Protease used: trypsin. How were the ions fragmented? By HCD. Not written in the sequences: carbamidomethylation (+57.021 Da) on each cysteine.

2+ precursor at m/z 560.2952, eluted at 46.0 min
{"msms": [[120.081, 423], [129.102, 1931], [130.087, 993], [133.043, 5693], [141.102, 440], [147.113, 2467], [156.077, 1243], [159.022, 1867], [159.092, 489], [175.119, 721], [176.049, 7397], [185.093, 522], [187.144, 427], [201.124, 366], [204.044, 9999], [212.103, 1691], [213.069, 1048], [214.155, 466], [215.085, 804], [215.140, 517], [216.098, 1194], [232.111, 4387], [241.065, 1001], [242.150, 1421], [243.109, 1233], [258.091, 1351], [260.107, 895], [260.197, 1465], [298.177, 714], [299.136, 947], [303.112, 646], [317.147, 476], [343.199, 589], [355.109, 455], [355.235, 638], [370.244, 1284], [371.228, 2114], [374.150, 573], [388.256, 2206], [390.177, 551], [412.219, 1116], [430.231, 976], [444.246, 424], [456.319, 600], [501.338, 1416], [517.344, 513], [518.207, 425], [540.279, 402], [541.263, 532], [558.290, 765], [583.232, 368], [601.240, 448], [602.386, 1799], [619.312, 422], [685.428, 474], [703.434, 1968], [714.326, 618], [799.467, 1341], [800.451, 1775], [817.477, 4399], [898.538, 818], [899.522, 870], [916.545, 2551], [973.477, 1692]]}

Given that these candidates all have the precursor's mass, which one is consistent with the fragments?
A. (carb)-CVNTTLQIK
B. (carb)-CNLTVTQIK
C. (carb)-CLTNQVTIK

Selected: A, (carb)-CVNTTLQIK.

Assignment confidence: 0.99
Interpreted peaks: 129.10 [y1-H2O], 130.09 [y1-NH3], 133.04 [Imm-C(cam)], 147.11 [y1], 176.05 [a1], 187.14 [int(TL-CO)], 204.04 [b1], 214.16 [int(LQ-CO)], 215.14 [int(TL)], 216.10 [int(NT)], 242.15 [int(LQ)], 260.20 [y2], 299.14 [int(NTT-H2O)], 303.11 [b2], 317.15 [int(NTT)], 343.20 [int(TLQ)], 355.24 [int(LQI)], 370.24 [y3-H2O], 371.23 [y3-NH3], 388.26 [y3], 430.23 [int(NTTL)], 444.25 [int(TTLQ)], 501.34 [y4], 518.21 [b4], 601.24 [b5-H2O], 602.39 [y5], 685.43 [y6-H2O], 703.43 [y6], 714.33 [b6-H2O], 799.47 [y7-H2O], 800.45 [y7-NH3], 817.48 [y7], 898.54 [y8-H2O], 899.52 [y8-NH3], 916.55 [y8], 973.48 [b8]